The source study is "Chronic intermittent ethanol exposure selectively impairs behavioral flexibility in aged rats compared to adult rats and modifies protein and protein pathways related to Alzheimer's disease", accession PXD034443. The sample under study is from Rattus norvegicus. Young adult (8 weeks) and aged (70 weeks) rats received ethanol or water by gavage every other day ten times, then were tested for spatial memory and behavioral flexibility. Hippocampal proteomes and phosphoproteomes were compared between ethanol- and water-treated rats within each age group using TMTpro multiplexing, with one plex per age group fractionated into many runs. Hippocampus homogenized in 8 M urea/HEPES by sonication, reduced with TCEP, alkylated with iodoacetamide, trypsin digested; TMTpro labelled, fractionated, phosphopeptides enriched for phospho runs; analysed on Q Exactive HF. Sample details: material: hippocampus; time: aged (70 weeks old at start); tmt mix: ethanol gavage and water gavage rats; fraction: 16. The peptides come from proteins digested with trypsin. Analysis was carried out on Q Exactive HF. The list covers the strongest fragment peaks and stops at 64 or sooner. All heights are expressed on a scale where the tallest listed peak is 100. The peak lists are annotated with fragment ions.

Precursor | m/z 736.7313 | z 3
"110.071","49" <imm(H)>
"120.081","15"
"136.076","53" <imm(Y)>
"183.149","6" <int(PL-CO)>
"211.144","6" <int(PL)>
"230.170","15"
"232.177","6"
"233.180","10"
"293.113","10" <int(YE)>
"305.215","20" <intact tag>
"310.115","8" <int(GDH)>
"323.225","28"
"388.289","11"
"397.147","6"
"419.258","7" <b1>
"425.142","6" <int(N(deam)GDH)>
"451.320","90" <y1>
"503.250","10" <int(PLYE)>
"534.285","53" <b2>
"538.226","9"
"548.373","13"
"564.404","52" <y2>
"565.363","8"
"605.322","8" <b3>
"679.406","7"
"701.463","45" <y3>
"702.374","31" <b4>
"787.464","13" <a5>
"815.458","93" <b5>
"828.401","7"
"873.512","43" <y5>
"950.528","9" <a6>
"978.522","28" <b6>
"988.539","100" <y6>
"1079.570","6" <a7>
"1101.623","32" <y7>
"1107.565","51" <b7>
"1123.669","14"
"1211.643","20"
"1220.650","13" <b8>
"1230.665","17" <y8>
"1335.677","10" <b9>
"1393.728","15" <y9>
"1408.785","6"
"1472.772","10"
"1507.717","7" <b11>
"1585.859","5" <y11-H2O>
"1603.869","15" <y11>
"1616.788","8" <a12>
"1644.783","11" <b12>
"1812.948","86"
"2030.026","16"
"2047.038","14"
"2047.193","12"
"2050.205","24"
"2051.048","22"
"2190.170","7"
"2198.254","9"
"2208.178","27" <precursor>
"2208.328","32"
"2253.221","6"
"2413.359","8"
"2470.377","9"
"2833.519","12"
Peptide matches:
#1 (tmtpro)-NDAPLYEIN(deam)GDHLK(tmtpro)	99%
Theoretical neutral mass: 2207.1719 Da | Backbone bonds with an ion: 12 of 13 | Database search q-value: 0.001 | Protein's organism: Rattus norvegicus | Measured neutral mass: 2207.172 Da | Order taken from the database: G10-D11